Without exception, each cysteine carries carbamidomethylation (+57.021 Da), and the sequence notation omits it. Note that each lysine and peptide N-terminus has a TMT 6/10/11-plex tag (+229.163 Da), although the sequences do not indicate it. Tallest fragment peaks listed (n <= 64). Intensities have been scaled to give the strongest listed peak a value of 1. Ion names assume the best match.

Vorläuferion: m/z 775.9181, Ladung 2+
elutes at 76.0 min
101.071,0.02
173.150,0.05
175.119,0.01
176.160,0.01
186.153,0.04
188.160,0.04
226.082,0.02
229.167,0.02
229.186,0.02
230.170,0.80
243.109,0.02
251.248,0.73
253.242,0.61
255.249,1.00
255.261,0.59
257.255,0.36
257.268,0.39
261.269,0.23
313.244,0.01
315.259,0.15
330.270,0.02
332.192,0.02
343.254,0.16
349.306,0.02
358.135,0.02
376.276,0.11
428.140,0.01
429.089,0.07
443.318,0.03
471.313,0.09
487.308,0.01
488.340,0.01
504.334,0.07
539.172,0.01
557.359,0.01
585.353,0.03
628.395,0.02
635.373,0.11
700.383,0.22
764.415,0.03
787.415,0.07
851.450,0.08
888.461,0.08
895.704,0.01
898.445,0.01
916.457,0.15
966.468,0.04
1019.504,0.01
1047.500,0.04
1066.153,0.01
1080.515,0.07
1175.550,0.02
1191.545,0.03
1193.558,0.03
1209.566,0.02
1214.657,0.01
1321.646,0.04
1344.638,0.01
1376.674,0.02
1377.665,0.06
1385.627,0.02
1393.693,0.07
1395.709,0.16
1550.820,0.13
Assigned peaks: 230.170 (cleaved tag), 700.383 (b4), 343.254 (b1), 315.259 (a1), 916.457 (b6), 1550.820 (precursor), 376.276 (y1), 635.373 (y3), 471.313 (b2), 851.450 (y5), 888.461 (a6), 504.334 (y2), 787.415 (b5), 1080.515 (y7), 966.468 (y6), 1047.500 (b7), 585.353 (b3), 1191.545 (y8-NH3), 443.318 (a2), 764.415 (y4), 1175.550 (b8), 358.135 (internal QNN[+0.9840]), 101.071 (Q immonium), 487.308 (y2-NH3), 898.445 (b6-H2O), 1019.504 (a7), 557.359 (a3)
Possible peptides: {"LQNN[+0.9840]SEMQK": 0.99}
Modifications: deamidation on N4 | Elemental formula: C59[13C]8H113N15[15N]2O22S | Intensity explained: 35% | Bonds covered: 8 of 8 | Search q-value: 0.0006 | From protein: glutathione transferase (A0A3Q2FE54) | Location: 223-231 | Observed mass: 1549.822 Da | Residues whose order the peaks leave open: none

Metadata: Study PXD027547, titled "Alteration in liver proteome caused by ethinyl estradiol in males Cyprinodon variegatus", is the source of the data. Species: Cyprinodon variegatus. Experimental condition: run type: fraction series; material: liver; sex: male; TMT mix: 5 ethinyl estradiol 100 ng/L pools and 5 solvent control (DMSO) pools; time: 7 days exposure. Digestion: trypsin. Data acquired on LTQ Orbitrap Elite.